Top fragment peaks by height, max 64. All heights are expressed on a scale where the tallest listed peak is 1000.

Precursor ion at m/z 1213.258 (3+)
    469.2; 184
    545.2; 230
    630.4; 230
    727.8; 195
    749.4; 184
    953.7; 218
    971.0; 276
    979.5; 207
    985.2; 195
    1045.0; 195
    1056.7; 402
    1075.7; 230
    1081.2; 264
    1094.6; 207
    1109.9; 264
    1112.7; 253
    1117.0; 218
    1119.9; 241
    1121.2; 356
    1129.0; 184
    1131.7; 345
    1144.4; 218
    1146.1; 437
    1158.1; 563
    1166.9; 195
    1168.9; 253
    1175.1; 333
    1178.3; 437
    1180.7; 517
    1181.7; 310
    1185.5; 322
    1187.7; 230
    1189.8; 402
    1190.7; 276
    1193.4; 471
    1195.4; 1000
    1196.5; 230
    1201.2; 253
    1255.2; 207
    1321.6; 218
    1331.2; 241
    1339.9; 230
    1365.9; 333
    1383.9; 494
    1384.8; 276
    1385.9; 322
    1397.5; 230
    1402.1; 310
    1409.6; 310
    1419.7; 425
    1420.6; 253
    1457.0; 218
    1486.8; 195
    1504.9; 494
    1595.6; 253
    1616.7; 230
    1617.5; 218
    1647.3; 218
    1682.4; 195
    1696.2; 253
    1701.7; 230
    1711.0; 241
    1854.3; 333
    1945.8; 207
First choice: LFELDSDSAGGDVLSSSQ(deam)MQDAPSSLQLQSPVVTK - toss-up, 45% or LFELDSDSAGGDVLSSSQMQ(deam)DAPSSLQLQSPVVTK - long shot, 20% or LFELDSDSAGGDVLSSSQMQDAPSSLQLQSPVVTK selected as M+1 - long shot, 15% or none of these - long shot, 20%
Interpreted peaks, assuming the first: [(630.4, "y6"), (1112.7, "y10"), (1383.9, "y13"), (979.5, "y18^2+"), (1109.9, "y21^2+"), (1166.9, "y22^2+"), (1409.6, "y28^2+"), (1419.7, "b14"), (1504.9, "b29^2+"), (1696.2, "b33^2+"), (1094.6, "y10-18"), (1365.9, "y27^2+ or y13-18"), (1384.8, "y13 isotope"), (1420.6, "b14 isotope")]

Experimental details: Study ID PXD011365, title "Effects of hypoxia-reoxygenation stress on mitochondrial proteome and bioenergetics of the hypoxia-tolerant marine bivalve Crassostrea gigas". Sample species: Magallana gigas. Experimental condition: material: gill mitochondria; extract: phosphoprotein-enriched mitochondrial proteins. Protease used: trypsin. The fragment scans are low resolution (about ±0.5 m/z).